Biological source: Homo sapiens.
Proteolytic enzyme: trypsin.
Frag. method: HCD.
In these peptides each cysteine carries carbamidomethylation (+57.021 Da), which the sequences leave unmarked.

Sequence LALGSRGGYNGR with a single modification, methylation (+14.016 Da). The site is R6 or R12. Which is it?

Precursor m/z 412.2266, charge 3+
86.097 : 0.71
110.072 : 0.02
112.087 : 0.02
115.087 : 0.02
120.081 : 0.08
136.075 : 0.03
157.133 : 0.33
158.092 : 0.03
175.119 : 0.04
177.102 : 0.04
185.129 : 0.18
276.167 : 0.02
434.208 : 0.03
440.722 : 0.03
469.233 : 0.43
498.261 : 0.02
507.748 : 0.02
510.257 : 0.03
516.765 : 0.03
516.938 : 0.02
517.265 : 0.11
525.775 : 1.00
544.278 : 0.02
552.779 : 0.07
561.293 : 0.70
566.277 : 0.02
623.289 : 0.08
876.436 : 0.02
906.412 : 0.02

It is R6, and not R12, that fits y1 at 175.119 and y6 at 623.289. The position is R6, as in LALGSR(me)GGYNGR.

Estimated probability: 99%
Ions assigned: 86.097 = Imm-L/I, 112.087 = Imm-R-17, 136.075 = Imm-Y, 157.133 = a2, 158.092 = y1-17, 175.119 = y1, 185.129 = b2, 440.722 = y8(2+), 469.233 = y9(2+), 516.765 = y10-18(2+), 517.265 = y10-17(2+), 525.775 = y10(2+), 552.779 = y11-17(2+), 561.293 = y11(2+), 623.289 = y6